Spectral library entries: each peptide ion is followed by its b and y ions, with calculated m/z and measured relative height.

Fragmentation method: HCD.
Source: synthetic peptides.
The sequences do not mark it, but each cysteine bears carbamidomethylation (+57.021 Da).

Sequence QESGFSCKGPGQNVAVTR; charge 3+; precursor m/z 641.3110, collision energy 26
1) add_peak(175.119, 3) y1
2) add_peak(258.108, 23) b2
3) add_peak(276.167, 3) y2
4) add_peak(345.140, 2) b3
5) add_peak(375.235, 9) y3
6) add_peak(446.272, 41) y4
7) add_peak(471.262, 14) y9^2+
8) add_peak(499.773, 10) y10^2+
9) add_peak(545.341, 14) y5
10) add_peak(563.820, 8) y11^2+
11) add_peak(643.835, 29) y12^2+
12) add_peak(659.383, 18) y6
13) add_peak(687.351, 100) y13^2+
14) add_peak(760.886, 23) y14^2+
15) add_peak(787.442, 2) y7
16) add_peak(789.396, 27) y15^2+
17) add_peak(832.912, 88) y16^2+
18) add_peak(844.464, 2) y8
19) add_peak(897.434, 11) y17^2+
20) add_peak(941.516, 11) y9
21) add_peak(998.538, 15) y10

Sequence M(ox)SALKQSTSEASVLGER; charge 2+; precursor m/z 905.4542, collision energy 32
1) add_peak(175.119, 16) y1
2) add_peak(235.075, 46) b2
3) add_peak(304.162, 2) y2
4) add_peak(306.112, 51) b3
5) add_peak(361.183, 15) y3
6) add_peak(419.196, 13) b4
7) add_peak(474.267, 11) y4
8) add_peak(547.291, 2) b5
9) add_peak(573.336, 5) y5
10) add_peak(660.367, 10) y6
11) add_peak(675.349, 9) b6
12) add_peak(696.360, 29) y13^2+
13) add_peak(731.405, 18) y7
14) add_peak(752.902, 9) y14^2+
15) add_peak(762.381, 3) b7
16) add_peak(788.420, 10) y15^2+
17) add_peak(831.936, 6) y16^2+
18) add_peak(860.447, 13) y8
19) add_peak(947.479, 23) y9
20) add_peak(1048.527, 29) y10
21) add_peak(1135.559, 89) y11
22) add_peak(1263.618, 100) y12
23) add_peak(1391.713, 48) y13
24) add_peak(1504.797, 13) y14
25) add_peak(1575.834, 2) y15
26) add_peak(1635.789, 1) b16
27) add_peak(1662.866, 2) y16

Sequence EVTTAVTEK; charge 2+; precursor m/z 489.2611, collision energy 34
1) add_peak(147.113, 58) y1
2) add_peak(229.118, 20) b2
3) add_peak(276.155, 29) y2
4) add_peak(324.682, 5) y6^2+
5) add_peak(330.166, 6) b3
6) add_peak(377.203, 100) y3
7) add_peak(424.740, 3) y8^2+
8) add_peak(476.271, 50) y4
9) add_peak(502.251, 3) b5
10) add_peak(547.309, 84) y5
11) add_peak(648.356, 50) y6
12) add_peak(749.404, 77) y7
13) add_peak(848.472, 4) y8

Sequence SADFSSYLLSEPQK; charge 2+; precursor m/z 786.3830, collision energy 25
1) add_peak(147.113, 8) y1
2) add_peak(159.076, 23) b2
3) add_peak(274.103, 84) b3
4) add_peak(275.171, 4) y2
5) add_peak(372.224, 100) y3
6) add_peak(421.172, 20) b4
7) add_peak(501.267, 37) y4
8) add_peak(508.204, 21) b5
9) add_peak(588.299, 89) y5
10) add_peak(595.236, 8) b6
11) add_peak(649.835, 3) y11^2+
12) add_peak(701.383, 75) y6
13) add_peak(707.348, 1) y12^2+
14) add_peak(758.299, 11) b7
15) add_peak(814.467, 66) y7
16) add_peak(871.383, 15) b8
17) add_peak(977.530, 50) y8
18) add_peak(984.467, 13) b9
19) add_peak(1064.562, 71) y9
20) add_peak(1071.499, 5) b10
21) add_peak(1151.594, 89) y10
22) add_peak(1200.542, 3) b11
23) add_peak(1298.663, 21) y11
24) add_peak(1413.690, 15) y12
25) add_peak(1425.653, 1) b13

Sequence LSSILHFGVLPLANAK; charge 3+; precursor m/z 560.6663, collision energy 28
1) add_peak(147.113, 8) y1
2) add_peak(201.123, 31) b2
3) add_peak(218.150, 3) y2
4) add_peak(307.187, 54) y6^2+
5) add_peak(332.193, 5) y3
6) add_peak(363.729, 9) y7^2+
7) add_peak(403.230, 8) y4
8) add_peak(428.240, 4) b8^2+
9) add_peak(477.774, 6) b9^2+
10) add_peak(516.314, 11) y5
11) add_peak(583.838, 18) y11^2+
12) add_peak(613.367, 100) y6
13) add_peak(640.380, 11) y12^2+
14) add_peak(651.382, 4) b6
15) add_peak(696.922, 10) y13^2+
16) add_peak(726.451, 10) y7
17) add_peak(731.924, 6) b14^2+
18) add_peak(740.438, 72) y14^2+
19) add_peak(783.954, 93) y15^2+
20) add_peak(855.472, 8) b8
21) add_peak(882.541, 15) y9
22) add_peak(954.541, 37) b9
23) add_peak(1029.609, 11) y10
24) add_peak(1067.625, 11) b10
25) add_peak(1166.668, 5) y11

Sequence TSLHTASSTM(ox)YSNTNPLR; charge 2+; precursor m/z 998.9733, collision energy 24
1) add_peak(385.256, 22) y3
2) add_peak(439.230, 44) b4
3) add_peak(540.278, 36) b5
4) add_peak(611.315, 17) b6
5) add_peak(698.347, 18) b7
6) add_peak(848.391, 100) y15^2+
7) add_peak(904.933, 49) y16^2+
8) add_peak(948.449, 21) y17^2+
9) add_peak(1212.568, 18) y10
10) add_peak(1299.600, 20) y11
11) add_peak(1386.632, 64) y12
12) add_peak(1457.669, 39) y13
13) add_peak(1558.717, 62) y14

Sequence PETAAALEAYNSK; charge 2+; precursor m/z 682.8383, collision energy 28
1) add_peak(147.113, 11) y1
2) add_peak(227.103, 100) b2
3) add_peak(234.145, 13) y2
4) add_peak(328.150, 58) b3
5) add_peak(348.188, 16) y3
6) add_peak(399.187, 37) b4
7) add_peak(470.225, 33) b5
8) add_peak(511.251, 22) y4
9) add_peak(541.262, 31) b6
10) add_peak(582.288, 39) y5
11) add_peak(654.346, 15) b7
12) add_peak(711.331, 44) y6
13) add_peak(783.388, 10) b8
14) add_peak(824.415, 58) y7
15) add_peak(854.425, 8) b9
16) add_peak(895.452, 77) y8
17) add_peak(966.489, 72) y9
18) add_peak(1037.526, 36) y10
19) add_peak(1138.574, 95) y11
20) add_peak(1267.616, 22) y12

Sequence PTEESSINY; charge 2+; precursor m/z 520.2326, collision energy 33
1) add_peak(182.081, 100) y1
2) add_peak(199.108, 10) b2
3) add_peak(296.124, 21) y2
4) add_peak(328.150, 18) b3
5) add_peak(457.193, 40) b4
6) add_peak(544.225, 16) b5
7) add_peak(631.257, 26) b6
8) add_peak(744.341, 4) b7

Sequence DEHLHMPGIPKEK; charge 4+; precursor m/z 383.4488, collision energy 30
1) add_peak(147.113, 15) y1
2) add_peak(245.077, 4) b2
3) add_peak(251.155, 42) y4^2+
4) add_peak(256.825, 4) y7^3+
5) add_peak(276.155, 25) y2
6) add_peak(316.643, 20) b5^2+
7) add_peak(344.164, 7) b9^3+
8) add_peak(382.136, 22) b3
9) add_peak(384.734, 36) y7^2+
10) add_peak(404.250, 22) y3
11) add_peak(430.690, 2) b7^2+
12) add_peak(450.255, 2) y8^2+
13) add_peak(459.200, 35) b8^2+
14) add_peak(495.220, 19) b4
15) add_peak(501.303, 100) y4
16) add_peak(515.742, 1) b9^2+
17) add_peak(518.784, 1) y9^2+
18) add_peak(614.387, 3) y5
19) add_peak(632.279, 39) b5
20) add_peak(671.409, 17) y6
21) add_peak(763.319, 22) b6
22) add_peak(768.461, 14) y7
23) add_peak(917.393, 5) b8

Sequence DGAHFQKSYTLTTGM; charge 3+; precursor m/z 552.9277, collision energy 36
1) add_peak(150.058, 100) y1
2) add_peak(173.056, 4) b2
3) add_peak(207.080, 55) y2
4) add_peak(244.093, 2) b3
5) add_peak(308.127, 9) y3
6) add_peak(381.152, 15) b4
7) add_peak(392.690, 1) b7^2+
8) add_peak(409.175, 1) y4
9) add_peak(436.206, 2) b8^2+
10) add_peak(517.738, 1) b9^2+
11) add_peak(528.220, 9) b5
12) add_peak(568.262, 6) b10^2+
13) add_peak(624.804, 2) b11^2+
14) add_peak(638.816, 1) y11^2+
15) add_peak(656.279, 11) b6
16) add_peak(675.328, 1) b12^2+
17) add_peak(725.852, 1) b13^2+
18) add_peak(754.362, 1) b14^2+
19) add_peak(784.374, 2) b7
20) add_peak(871.406, 1) b8
21) add_peak(1034.469, 1) b9
22) add_peak(1135.517, 1) b10

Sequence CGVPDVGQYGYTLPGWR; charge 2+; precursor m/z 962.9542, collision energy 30
1) add_peak(175.119, 14) y1
2) add_peak(218.059, 71) b2
3) add_peak(317.128, 87) b3
4) add_peak(418.220, 7) y3
5) add_peak(515.273, 100) y4
6) add_peak(529.208, 7) b5
7) add_peak(628.357, 17) y5
8) add_peak(685.297, 2) b7
9) add_peak(729.404, 29) y6
10) add_peak(804.894, 59) y14^2+
11) add_peak(813.356, 4) b8
12) add_peak(854.428, 2) y15^2+
13) add_peak(892.468, 17) y7
14) add_peak(949.489, 70) y8
15) add_peak(1112.552, 59) y9
16) add_peak(1240.611, 21) y10
17) add_peak(1297.632, 91) y11
18) add_peak(1396.701, 31) y12
19) add_peak(1511.728, 13) y13
20) add_peak(1608.781, 74) y14

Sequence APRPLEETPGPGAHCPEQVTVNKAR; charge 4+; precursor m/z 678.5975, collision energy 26
1) add_peak(344.709, 7) y6^2+
2) add_peak(394.243, 3) y7^2+
3) add_peak(397.214, 12) b7^2+
4) add_peak(447.738, 29) b8^2+
5) add_peak(488.294, 9) y4
6) add_peak(524.775, 3) b10^2+
7) add_peak(555.283, 26) y15^3+
8) add_peak(574.290, 6) y16^3+
9) add_peak(587.362, 9) y5
10) add_peak(606.641, 100) y17^3+
11) add_peak(637.330, 5) b13^2+
12) add_peak(640.323, 18) y18^3+
13) add_peak(642.304, 3) b18^3+
14) add_peak(664.378, 8) b6
15) add_peak(688.410, 17) y6
16) add_peak(705.860, 3) b14^2+
17) add_peak(719.865, 6) y12^2+
18) add_peak(783.894, 6) y14^2+
19) add_peak(787.478, 4) y7
20) add_peak(793.420, 26) b7
21) add_peak(796.397, 5) y22^3+
22) add_peak(832.420, 31) y15^2+
23) add_peak(860.931, 17) y16^2+
24) add_peak(894.468, 55) b8
25) add_peak(898.923, 7) b17^2+
26) add_peak(909.457, 76) y17^2+
27) add_peak(962.952, 16) b18^2+
28) add_peak(1012.486, 6) b19^2+
29) add_peak(1048.542, 7) b10
30) add_peak(1141.632, 5) y10